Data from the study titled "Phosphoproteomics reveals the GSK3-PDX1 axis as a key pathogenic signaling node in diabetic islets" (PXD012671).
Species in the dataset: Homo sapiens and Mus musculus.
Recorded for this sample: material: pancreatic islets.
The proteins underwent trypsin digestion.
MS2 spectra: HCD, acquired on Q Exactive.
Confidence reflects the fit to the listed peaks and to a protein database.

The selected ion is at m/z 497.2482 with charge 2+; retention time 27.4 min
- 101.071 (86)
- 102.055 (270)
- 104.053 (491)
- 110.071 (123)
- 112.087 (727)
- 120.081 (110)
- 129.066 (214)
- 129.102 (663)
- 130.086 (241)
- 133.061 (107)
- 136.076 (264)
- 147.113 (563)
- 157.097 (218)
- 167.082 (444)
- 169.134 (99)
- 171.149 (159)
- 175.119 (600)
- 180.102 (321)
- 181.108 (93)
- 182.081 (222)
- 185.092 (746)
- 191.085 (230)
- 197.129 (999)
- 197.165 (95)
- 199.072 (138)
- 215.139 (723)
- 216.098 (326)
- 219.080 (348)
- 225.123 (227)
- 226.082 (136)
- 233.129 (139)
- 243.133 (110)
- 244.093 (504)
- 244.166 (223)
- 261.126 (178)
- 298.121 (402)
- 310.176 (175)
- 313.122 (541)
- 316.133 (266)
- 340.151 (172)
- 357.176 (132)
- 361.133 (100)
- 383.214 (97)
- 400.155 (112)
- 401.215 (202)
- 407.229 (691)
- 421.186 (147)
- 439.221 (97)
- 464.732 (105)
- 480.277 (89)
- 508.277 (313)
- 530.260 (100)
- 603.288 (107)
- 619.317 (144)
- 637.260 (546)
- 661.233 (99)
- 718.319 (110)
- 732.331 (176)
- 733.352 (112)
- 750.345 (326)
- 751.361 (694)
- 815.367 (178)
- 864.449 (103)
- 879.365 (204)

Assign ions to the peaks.
147.113: y1 +K, 310.176: y2 +Y, 407.229: y3 +P, 508.277: y4 +T, 751.361: y6 +DQ, 864.449: y7 +I, 243.133: b2 +EI, 129.102: y1-H2O, 130.086: y1-NH3, 733.352: y6-H2O, 225.123: b2-H2O, 340.151: b3-H2O, 102.055: a1, 215.139: a2, 357.176: IDQ internal, 101.071: imm. Q, 136.076: imm. Y

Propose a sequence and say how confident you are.
- EIDQTPYK (confidence 99%)

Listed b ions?
b2.

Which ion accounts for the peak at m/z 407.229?
The peak at m/z 407.229 is the ion y3, which here means the last 3 residues (PYK), charge 1+.

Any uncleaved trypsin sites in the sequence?
Count: 0.

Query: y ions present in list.
y1, y2, y3, y4, y6 and y7.